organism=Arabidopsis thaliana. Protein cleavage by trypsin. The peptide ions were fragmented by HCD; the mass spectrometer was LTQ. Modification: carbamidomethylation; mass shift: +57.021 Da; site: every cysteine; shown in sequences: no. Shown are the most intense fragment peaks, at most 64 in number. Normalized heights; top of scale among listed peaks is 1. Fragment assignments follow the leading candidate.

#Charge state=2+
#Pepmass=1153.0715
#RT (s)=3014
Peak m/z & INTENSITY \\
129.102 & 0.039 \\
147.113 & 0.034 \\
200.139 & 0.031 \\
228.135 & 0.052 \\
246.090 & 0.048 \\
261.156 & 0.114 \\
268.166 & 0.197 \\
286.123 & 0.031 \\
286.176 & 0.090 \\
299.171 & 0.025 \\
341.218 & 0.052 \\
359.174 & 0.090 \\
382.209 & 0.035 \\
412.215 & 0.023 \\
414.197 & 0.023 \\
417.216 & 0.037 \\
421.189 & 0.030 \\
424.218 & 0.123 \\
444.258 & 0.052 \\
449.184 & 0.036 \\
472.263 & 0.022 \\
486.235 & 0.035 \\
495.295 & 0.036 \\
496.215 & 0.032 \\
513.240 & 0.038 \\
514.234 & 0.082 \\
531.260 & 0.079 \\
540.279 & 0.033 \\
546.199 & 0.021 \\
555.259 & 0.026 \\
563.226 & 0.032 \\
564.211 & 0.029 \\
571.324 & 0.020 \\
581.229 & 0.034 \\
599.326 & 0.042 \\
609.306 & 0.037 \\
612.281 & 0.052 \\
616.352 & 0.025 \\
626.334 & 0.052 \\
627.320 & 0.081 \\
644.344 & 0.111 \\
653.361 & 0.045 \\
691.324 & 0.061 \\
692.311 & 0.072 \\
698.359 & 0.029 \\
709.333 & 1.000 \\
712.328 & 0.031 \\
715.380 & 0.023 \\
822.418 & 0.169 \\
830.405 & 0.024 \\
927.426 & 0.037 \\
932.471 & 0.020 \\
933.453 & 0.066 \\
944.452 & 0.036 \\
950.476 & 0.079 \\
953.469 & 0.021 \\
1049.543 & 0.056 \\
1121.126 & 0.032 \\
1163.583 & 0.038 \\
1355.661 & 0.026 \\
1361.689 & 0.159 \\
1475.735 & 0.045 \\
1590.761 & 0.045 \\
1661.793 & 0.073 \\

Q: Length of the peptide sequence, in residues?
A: A total of 21 residues.

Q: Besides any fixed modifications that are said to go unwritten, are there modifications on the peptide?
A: Modifications to report: none.

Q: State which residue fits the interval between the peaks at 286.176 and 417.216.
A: Taking the difference yields 131.040, in agreement with methionine (M), residue mass 131.040.

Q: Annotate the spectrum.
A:
mz,ion
129.102,y1-H2O
147.113,y1
200.139,internal-NI-CO
228.135,internal-NI
246.090,internal-MN
261.156,y2
268.166,b3-H2O
286.123,internal-PGM
286.176,b3
299.171,internal-NIA
341.218,internal-VQL
359.174,internal-LMN
414.197,internal-NIAD
417.216,b4
424.218,y3
449.184,internal-PGMY
514.234,b5-NH3
531.260,b5
540.279,internal-PTNVQ
555.259,y4
563.226,internal-PGMYN
612.281,y5
616.352,a6
626.334,b6-H2O
627.320,b6-NH3
644.344,b6
653.361,internal-PTNVQL
692.311,y6-NH3
698.359,b7-NH3
709.333,y6
715.380,b7
822.418,y7
830.405,b8
927.426,b9-NH3
933.453,y8-NH3
944.452,b9
950.476,y8
1049.543,y9
1163.583,y10
1355.661,b13
1361.689,y12
1475.735,y13
1590.761,y14
1661.793,y15

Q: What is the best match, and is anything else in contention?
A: ATLMNIADNPTNVQLPGMYNK
ID confidence: 99%
Close rivals: none

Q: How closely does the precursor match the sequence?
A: The error is +1.8 ppm, given a calculated m/z of 1153.0694.